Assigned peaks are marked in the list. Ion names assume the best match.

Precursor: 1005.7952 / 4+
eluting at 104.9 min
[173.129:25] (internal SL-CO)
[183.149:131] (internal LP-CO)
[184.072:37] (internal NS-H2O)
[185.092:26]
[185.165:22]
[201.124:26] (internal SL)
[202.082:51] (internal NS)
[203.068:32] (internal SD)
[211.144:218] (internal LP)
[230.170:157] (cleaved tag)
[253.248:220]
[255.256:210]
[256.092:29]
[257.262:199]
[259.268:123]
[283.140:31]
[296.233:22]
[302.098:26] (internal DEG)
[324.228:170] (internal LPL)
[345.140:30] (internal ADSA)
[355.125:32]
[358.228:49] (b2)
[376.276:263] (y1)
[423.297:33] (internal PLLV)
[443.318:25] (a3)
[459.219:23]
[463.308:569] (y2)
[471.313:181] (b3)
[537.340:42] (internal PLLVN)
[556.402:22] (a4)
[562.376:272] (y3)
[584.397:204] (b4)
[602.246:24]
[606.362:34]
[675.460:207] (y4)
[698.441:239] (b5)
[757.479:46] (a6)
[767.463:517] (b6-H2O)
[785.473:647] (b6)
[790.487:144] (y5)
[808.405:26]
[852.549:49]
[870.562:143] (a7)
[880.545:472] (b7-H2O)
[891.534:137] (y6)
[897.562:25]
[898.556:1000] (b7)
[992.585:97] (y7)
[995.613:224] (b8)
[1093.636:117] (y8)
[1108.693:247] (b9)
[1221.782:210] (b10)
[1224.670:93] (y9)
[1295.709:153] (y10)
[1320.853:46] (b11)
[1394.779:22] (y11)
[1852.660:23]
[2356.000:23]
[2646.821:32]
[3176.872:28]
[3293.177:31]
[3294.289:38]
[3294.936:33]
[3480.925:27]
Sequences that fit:
- [+229.1629]-GALLNSLPLLVNSLTSSDEGADSAAVAMTTTDLVSK[+229.1629], 0.99
Modifications: a TMT 6/10/11-plex tag on the N-terminus and a TMT 6/10/11-plex tag on K36
Molecular formula: C167[13C]8H297N41[15N]2O61S
Explained intensity: 85%
Bonds covered: 21 of 35
From protein: glutamate N-acetyltransferase (KIW84_061833, A0A9D4W3I3)
Protein positions: 216-251
Measured neutral mass: 4019.152 Da

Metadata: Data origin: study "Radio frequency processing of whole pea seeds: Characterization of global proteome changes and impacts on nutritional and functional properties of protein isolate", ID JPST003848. Species: Lathyrus oleraceus subsp. oleraceus. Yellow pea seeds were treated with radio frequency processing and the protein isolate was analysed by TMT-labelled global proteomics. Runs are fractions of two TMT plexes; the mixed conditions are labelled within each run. Experimental condition: material: seed protein isolate. The proteins underwent trypsin digestion. The peptides were measured on Q Exactive.